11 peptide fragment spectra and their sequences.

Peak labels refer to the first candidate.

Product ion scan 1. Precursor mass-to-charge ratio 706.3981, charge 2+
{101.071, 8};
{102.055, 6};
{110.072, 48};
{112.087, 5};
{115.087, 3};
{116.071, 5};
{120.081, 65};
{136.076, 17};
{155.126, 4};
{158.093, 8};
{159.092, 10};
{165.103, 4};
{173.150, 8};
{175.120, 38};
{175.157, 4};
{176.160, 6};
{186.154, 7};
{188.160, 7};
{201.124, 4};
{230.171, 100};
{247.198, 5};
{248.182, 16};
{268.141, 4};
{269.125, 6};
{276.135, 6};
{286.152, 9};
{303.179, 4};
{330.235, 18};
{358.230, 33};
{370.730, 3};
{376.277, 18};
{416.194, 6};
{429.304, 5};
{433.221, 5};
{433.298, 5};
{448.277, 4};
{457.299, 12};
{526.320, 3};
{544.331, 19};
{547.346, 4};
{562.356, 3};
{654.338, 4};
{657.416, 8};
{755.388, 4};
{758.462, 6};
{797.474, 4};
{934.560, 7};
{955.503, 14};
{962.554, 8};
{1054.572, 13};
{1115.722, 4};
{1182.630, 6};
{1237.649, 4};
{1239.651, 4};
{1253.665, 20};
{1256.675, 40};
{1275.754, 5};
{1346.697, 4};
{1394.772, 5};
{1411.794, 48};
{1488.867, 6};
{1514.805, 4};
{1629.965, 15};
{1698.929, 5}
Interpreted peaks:
| m/z | ion |
|---|---|
| 101.071 | Imm-Q |
| 112.087 | Imm-R-NH3 |
| 120.081 | Imm-F |
| 158.093 | y1-NH3 |
| 175.120 | y1 |
| 230.171 | tag ion |
| 286.152 | y2-NH3 |
| 303.179 | y2 |
| 330.235 | a1 |
| 358.230 | b1 |
| 429.304 | a2 |
| 433.221 | y3-NH3 |
| 457.299 | b2 |
| 526.320 | b3-H2O |
| 544.331 | b3 |
| 654.338 | y5 |
| 657.416 | b4 |
| 755.388 | y6 |
| 758.462 | b5 |
| 797.474 | b6-H2O |
| 934.560 | a7 |
| 955.503 | y8 |
| 962.554 | b7 |
| 1054.572 | y9 |
| 1411.794 | precursor |
Candidates, best first:
1. [+229.1629]-QVSITGFFQR, very strong, 99%
PTMs: a TMT 6/10/11-plex tag on the N-terminus
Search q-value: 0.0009
Precursor neutral mass: 1410.782 Da

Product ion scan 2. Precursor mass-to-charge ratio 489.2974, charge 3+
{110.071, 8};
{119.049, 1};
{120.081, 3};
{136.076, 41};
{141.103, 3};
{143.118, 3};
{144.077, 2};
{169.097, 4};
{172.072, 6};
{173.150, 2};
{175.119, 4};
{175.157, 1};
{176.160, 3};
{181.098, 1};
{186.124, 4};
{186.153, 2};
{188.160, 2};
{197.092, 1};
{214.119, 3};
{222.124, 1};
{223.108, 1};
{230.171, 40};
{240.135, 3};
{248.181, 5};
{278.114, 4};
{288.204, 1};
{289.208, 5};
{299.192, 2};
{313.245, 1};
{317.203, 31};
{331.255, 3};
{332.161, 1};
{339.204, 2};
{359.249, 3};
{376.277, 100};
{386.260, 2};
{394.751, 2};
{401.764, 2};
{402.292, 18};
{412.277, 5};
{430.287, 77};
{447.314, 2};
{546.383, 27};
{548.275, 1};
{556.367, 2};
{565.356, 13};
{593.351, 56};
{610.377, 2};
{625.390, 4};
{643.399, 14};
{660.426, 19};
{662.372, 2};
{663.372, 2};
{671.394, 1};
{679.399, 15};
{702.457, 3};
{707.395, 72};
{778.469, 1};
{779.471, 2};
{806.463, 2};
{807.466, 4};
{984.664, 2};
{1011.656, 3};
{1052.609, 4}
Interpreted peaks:
| m/z | ion |
|---|---|
| 136.076 | Imm-Y |
| 144.077 | internal NG-CO |
| 172.072 | internal NG |
| 186.124 | internal NV-CO |
| 214.119 | internal NV |
| 230.171 | tag ion |
| 278.114 | internal YN |
| 289.208 | a1 |
| 317.203 | b1 |
| 359.249 | y1-NH3 |
| 376.277 | y1 |
| 402.292 | a2 |
| 412.277 | b2-H2O |
| 430.287 | b2 |
| 546.383 | y3 |
| 565.356 | a3 |
| 593.351 | b3 |
| 643.399 | y4-NH3 |
| 660.426 | y4 |
| 679.399 | a4 |
| 707.395 | b4 |
| 778.469 | a5 |
| 806.463 | b5 |
Candidates, best first:
1. [+229.1629]-SLYNVNGLK[+229.1629], very strong, 99%
PTMs: a TMT 6/10/11-plex tag on the N-terminus and a TMT 6/10/11-plex tag on K9
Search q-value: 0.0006
Precursor neutral mass: 1464.870 Da

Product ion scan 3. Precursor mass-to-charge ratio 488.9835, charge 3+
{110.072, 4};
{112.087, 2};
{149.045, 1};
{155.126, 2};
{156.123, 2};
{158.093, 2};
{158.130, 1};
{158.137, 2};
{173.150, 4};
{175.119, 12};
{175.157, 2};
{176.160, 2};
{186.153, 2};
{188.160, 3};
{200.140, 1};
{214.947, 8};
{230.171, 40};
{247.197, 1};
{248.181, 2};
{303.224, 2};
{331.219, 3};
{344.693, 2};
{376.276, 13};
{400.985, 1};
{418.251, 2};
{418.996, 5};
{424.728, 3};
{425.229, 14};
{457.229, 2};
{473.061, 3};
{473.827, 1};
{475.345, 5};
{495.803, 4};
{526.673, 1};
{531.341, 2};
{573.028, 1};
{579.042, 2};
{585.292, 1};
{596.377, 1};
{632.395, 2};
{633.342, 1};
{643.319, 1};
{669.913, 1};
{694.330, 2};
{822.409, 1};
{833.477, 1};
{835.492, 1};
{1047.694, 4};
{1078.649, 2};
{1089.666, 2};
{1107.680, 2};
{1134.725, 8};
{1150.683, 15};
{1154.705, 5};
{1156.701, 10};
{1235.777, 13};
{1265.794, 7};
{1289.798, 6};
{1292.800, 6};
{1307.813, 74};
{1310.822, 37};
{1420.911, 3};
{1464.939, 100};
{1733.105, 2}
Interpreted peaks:
| m/z | ion |
|---|---|
| 230.171 | tag ion |
| 303.224 | a1 |
| 331.219 | b1 |
| 376.276 | y1 |
| 418.251 | b2 |
| 473.827 | y4++ |
| 475.345 | y2 |
| 495.803 | b5++ |
| 633.342 | b4 |
| 1047.694 | y5 |
| 1089.666 | b6 |
| 1134.725 | y6 |
| 1464.939 | precursor |
Candidates, best first:
1. [+229.1629]-TSTNK[+229.1629]VK[+229.1629], strong, 90%
PTMs: a TMT 6/10/11-plex tag on the N-terminus, a TMT 6/10/11-plex tag on K5 and a TMT 6/10/11-plex tag on K7
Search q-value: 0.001
Precursor neutral mass: 1463.929 Da

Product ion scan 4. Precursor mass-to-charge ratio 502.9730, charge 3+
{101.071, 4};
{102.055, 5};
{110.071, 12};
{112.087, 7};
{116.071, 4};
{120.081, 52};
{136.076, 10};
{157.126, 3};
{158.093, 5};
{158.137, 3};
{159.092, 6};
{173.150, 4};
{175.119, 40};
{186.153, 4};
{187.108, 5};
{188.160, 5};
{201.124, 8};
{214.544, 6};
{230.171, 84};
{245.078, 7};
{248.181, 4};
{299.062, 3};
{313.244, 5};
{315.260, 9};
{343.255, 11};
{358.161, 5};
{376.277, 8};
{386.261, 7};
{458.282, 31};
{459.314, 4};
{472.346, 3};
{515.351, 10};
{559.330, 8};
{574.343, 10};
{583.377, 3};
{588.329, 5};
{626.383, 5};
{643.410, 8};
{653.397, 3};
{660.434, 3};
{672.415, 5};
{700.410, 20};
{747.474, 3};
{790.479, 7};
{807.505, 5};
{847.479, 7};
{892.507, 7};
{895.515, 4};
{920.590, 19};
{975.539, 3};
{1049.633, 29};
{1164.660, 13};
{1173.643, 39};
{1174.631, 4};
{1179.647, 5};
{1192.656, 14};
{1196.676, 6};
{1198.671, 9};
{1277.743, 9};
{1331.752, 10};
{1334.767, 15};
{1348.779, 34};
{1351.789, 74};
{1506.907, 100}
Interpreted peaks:
| m/z | ion |
|---|---|
| 101.071 | Imm-Q |
| 102.055 | Imm-E |
| 112.087 | Imm-R-NH3 |
| 120.081 | Imm-F |
| 158.093 | y1-NH3 |
| 175.119 | y1 |
| 230.171 | tag ion |
| 315.260 | a1 |
| 343.255 | b1 |
| 358.161 | internal DEL |
| 458.282 | b2 |
| 515.351 | y2-NH3 |
| 559.330 | a3 |
| 643.410 | y3-NH3 |
| 660.434 | y3 |
| 672.415 | a4 |
| 700.410 | b4 |
| 790.479 | y4-NH3 |
| 807.505 | y4 |
| 847.479 | b5 |
| 920.590 | y5 |
| 975.539 | b6 |
| 1049.633 | y6 |
| 1164.660 | y7 |
| 1506.907 | precursor |
Candidates, best first:
1. [+229.1629]-IDELFQK[+229.1629]R, very strong, 99%
PTMs: a TMT 6/10/11-plex tag on the N-terminus and a TMT 6/10/11-plex tag on K7
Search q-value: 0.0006
Precursor neutral mass: 1505.897 Da

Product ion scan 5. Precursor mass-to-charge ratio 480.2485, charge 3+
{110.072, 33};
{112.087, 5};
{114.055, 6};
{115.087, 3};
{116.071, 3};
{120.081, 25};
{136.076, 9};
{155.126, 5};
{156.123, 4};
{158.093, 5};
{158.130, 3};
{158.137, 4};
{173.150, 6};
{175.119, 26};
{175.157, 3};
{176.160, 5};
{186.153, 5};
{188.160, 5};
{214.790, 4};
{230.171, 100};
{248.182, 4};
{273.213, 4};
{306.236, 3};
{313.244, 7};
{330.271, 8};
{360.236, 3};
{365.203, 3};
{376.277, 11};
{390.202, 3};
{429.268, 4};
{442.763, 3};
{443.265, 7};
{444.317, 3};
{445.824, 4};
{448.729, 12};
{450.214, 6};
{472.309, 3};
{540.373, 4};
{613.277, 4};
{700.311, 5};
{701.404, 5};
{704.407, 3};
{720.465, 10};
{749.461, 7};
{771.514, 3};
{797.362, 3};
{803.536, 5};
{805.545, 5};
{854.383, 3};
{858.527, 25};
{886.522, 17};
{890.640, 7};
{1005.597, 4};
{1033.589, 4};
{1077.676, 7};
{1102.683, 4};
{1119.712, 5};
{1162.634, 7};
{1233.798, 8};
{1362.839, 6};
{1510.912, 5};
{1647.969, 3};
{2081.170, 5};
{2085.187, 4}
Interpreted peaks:
| m/z | ion |
|---|---|
| 112.087 | Imm-R-NH3 |
| 114.055 | b1 |
| 136.076 | Imm-Y |
| 158.093 | y1-NH3 |
| 175.119 | y1 |
| 230.171 | tag ion |
| 450.214 | y4 |
| 613.277 | y5 |
| 700.311 | y6 |
| 797.362 | y7 |
| 854.383 | y8 |
Candidates, best first:
1. [+42.0106]-ANK[+229.1629]GPSYGMSR, strong, 90%
PTMs: acetylation on the N-terminus and a TMT 6/10/11-plex tag on K3
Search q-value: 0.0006
Precursor neutral mass: 1437.724 Da

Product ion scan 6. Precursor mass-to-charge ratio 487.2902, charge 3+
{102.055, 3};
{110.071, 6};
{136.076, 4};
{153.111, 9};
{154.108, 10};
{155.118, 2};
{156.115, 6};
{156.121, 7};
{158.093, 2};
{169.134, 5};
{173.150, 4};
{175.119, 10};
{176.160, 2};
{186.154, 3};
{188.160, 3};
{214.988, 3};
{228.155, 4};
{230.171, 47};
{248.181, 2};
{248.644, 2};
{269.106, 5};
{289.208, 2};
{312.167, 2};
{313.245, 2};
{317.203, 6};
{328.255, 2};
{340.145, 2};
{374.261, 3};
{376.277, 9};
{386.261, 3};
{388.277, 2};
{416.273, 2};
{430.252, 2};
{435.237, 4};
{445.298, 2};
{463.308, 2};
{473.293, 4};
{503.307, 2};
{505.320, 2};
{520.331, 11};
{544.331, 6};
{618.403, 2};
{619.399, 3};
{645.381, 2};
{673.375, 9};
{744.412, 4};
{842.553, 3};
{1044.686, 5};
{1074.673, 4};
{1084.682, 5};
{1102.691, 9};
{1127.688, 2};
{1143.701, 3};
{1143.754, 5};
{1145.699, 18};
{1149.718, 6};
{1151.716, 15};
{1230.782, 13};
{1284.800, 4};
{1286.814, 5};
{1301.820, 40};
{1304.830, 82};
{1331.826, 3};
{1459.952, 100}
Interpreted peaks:
| m/z | ion |
|---|---|
| 102.055 | Imm-E |
| 230.171 | tag ion |
| 289.208 | a1 |
| 317.203 | b1 |
| 376.277 | y1 |
| 445.298 | a3 |
| 463.308 | y2 |
| 473.293 | b3 |
| 503.307 | y3-NH3 |
| 520.331 | y3 |
| 544.331 | b4 |
| 619.399 | y4 |
| 645.381 | a5 |
| 673.375 | b5 |
| 744.412 | b6 |
Candidates, best first:
1. [+229.1629]-SGVAEAPVGSK[+229.1629], strong, 90%
PTMs: a TMT 6/10/11-plex tag on the N-terminus and a TMT 6/10/11-plex tag on K11
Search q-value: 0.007
Precursor neutral mass: 1458.849 Da

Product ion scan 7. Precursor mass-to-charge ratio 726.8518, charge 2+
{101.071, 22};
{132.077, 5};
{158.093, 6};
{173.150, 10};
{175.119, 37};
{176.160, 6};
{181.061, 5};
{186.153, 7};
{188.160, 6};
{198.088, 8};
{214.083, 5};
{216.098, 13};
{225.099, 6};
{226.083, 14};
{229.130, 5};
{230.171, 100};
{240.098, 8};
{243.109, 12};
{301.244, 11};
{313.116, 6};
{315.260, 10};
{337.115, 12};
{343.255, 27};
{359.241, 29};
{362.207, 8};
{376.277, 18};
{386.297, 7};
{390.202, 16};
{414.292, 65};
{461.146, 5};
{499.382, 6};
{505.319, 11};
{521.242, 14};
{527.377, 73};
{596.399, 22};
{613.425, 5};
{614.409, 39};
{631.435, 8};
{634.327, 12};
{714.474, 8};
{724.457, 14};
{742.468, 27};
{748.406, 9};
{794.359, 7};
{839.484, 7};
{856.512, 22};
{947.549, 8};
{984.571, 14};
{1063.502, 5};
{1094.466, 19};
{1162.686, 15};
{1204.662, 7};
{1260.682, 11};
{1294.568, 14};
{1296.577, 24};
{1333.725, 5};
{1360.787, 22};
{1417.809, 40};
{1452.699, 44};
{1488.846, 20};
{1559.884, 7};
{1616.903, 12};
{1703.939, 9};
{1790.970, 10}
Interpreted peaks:
| m/z | ion |
|---|---|
| 101.071 | Imm-Q |
| 158.093 | y1-NH3 |
| 175.119 | y1 |
| 229.130 | y2-NH3 |
| 230.171 | tag ion |
| 359.241 | y3 |
| 362.207 | a1 |
| 390.202 | b1 |
| 521.242 | b2 |
| 634.327 | b3 |
| 794.359 | b4 |
| 1063.502 | y9 |
| 1094.466 | b7 |
| 1452.699 | precursor |
Candidates, best first:
1. [+229.1629]-C[+57.0215]MIC[+57.0215]QGDIAR, strong, 90%
PTMs: a TMT 6/10/11-plex tag on the N-terminus, carbamidomethylation on C1 and carbamidomethylation on C4
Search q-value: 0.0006
Precursor neutral mass: 1451.689 Da

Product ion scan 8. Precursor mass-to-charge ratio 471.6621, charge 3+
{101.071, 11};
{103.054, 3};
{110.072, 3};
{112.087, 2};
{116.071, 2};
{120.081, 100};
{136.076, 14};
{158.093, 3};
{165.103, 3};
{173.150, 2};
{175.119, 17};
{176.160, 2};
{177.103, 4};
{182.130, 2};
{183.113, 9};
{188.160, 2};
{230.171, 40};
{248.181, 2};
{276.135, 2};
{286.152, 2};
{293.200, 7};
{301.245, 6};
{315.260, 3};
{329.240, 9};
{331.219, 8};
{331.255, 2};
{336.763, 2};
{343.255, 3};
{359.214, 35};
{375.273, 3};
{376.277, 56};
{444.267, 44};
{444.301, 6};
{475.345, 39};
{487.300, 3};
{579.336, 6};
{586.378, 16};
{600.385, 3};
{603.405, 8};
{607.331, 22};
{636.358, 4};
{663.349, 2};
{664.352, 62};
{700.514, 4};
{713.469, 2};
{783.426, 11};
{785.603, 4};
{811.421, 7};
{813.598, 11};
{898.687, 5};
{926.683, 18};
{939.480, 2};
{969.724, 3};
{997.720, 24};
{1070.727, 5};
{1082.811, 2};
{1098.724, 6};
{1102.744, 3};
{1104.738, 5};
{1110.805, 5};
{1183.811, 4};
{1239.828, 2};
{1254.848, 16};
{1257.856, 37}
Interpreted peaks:
| m/z | ion |
|---|---|
| 101.071 | Imm-Q |
| 112.087 | Imm-R-NH3 |
| 158.093 | y1-NH3 |
| 175.119 | y1 |
| 230.171 | tag ion |
| 286.152 | y2-NH3 |
| 315.260 | a1 |
| 343.255 | b1 |
| 487.300 | y4 |
| 600.385 | y5 |
| 700.514 | b2 |
| 713.469 | y6 |
| 785.603 | a3 |
| 813.598 | b3 |
| 898.687 | a4 |
| 926.683 | b4 |
| 969.724 | a5 |
| 997.720 | b5 |
| 1070.727 | y7 |
| 1082.811 | a6 |
| 1110.805 | b6 |
Candidates, best first:
1. [+229.1629]-LK[+229.1629]LLALQR, strong, 90%
PTMs: a TMT 6/10/11-plex tag on the N-terminus and a TMT 6/10/11-plex tag on K2
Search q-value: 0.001
Precursor neutral mass: 1411.964 Da

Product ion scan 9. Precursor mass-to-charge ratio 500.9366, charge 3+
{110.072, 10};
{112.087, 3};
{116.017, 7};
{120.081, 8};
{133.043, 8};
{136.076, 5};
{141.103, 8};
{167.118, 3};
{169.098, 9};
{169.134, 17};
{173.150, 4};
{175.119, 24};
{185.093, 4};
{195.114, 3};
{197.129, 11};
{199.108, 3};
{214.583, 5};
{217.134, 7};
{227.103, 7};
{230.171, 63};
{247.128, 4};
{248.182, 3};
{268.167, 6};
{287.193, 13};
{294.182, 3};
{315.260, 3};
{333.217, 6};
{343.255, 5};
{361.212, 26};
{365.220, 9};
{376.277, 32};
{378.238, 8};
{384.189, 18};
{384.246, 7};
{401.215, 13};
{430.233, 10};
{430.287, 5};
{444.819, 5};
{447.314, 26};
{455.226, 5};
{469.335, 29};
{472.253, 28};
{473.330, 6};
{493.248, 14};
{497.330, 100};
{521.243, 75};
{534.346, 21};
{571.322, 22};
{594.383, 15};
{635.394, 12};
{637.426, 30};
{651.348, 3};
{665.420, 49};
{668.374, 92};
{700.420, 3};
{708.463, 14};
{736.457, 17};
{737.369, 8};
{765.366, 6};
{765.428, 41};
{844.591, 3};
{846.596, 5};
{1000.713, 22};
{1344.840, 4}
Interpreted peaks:
| m/z | ion |
|---|---|
| 120.081 | Imm-F |
| 133.043 | Imm-C(cam) |
| 230.171 | tag ion |
| 333.217 | a1 |
| 361.212 | b1 |
| 376.277 | y1 |
| 430.287 | y2-NH3 |
| 447.314 | y2 |
| 493.248 | a2 |
| 521.243 | b2 |
| 534.346 | y3 |
| 635.394 | y4 |
| 737.369 | a4 |
| 765.366 | b4 |
Candidates, best first:
1. [+229.1629]-MC[+57.0215]PFTTSAK[+229.1629], very strong, 99%
PTMs: a TMT 6/10/11-plex tag on the N-terminus, carbamidomethylation on C2 and a TMT 6/10/11-plex tag on K9
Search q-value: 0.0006
Precursor neutral mass: 1499.788 Da

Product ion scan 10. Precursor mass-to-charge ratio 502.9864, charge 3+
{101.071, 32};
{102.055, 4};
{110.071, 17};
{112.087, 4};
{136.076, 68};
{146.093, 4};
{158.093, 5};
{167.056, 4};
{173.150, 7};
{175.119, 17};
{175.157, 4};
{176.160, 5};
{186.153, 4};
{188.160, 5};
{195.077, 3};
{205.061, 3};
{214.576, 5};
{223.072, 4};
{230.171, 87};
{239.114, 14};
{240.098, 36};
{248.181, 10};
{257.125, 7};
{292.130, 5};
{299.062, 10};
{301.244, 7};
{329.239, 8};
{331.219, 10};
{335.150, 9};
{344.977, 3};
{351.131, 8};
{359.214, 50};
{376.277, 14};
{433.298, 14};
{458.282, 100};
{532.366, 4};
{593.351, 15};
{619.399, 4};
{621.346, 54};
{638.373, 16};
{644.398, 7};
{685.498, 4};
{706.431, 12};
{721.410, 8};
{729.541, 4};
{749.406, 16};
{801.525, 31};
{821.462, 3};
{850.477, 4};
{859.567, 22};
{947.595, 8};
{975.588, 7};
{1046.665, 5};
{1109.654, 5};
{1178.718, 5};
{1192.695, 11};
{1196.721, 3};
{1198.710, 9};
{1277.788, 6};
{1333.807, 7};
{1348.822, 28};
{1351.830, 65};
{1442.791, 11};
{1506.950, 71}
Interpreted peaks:
| m/z | ion |
|---|---|
| 230.171 | tag ion |
| 301.244 | a1 |
| 329.239 | b1 |
| 376.277 | y1 |
| 433.298 | y2 |
| 532.366 | y3 |
| 619.399 | y4 |
| 706.431 | y5 |
| 801.525 | b3 |
| 821.462 | y6 |
| 947.595 | a5 |
| 975.588 | b5 |
| 1178.718 | y7 |
| 1506.950 | precursor |
Candidates, best first:
1. [+229.1629]-VK[+229.1629]DSSVGK[+229.1629], strong, 90%
PTMs: a TMT 6/10/11-plex tag on the N-terminus, a TMT 6/10/11-plex tag on K2 and a TMT 6/10/11-plex tag on K8
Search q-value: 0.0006
Precursor neutral mass: 1505.937 Da

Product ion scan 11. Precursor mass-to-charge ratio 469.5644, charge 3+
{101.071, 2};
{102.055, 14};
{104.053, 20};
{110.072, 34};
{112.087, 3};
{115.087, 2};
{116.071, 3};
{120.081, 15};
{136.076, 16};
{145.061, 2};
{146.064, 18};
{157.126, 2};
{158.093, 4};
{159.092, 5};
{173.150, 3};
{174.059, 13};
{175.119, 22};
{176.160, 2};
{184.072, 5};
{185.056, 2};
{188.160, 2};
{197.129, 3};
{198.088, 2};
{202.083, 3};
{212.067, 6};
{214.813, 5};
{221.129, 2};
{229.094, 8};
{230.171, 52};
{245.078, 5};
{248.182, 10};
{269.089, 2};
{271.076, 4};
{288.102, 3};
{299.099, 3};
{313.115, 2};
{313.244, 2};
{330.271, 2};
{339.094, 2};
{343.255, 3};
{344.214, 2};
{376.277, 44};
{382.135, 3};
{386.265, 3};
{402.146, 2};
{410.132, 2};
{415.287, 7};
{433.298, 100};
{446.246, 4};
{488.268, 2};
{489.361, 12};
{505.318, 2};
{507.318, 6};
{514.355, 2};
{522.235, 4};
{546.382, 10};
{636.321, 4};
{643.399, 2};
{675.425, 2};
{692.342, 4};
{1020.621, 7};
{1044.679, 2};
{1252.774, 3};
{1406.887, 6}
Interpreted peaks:
| m/z | ion |
|---|---|
| 102.055 | Imm-E |
| 104.053 | Imm-M |
| 146.064 | a1 |
| 174.059 | b1 |
| 230.171 | tag ion |
| 271.076 | b2-NH3 |
| 288.102 | b2 |
| 376.277 | y1 |
| 402.146 | b3 |
| 415.287 | y2-H2O |
| 433.298 | y2 |
| 546.382 | y3 |
| 675.425 | y4 |
Candidates, best first:
1. [+42.0106]-MNNSGADEIGK[+229.1629], very strong, 99%
PTMs: acetylation on the N-terminus and a TMT 6/10/11-plex tag on K11
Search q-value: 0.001
Precursor neutral mass: 1405.671 Da

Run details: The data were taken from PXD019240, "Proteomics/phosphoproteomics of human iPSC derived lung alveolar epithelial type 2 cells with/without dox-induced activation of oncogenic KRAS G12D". Derived from Homo sapiens. Peptides were generated by digestion with trypsin. Tandem mass spectra were obtained on Q Exactive HF-X. Processing: isotope clusters collapsed and converted to charge 1; other peaks left as measured.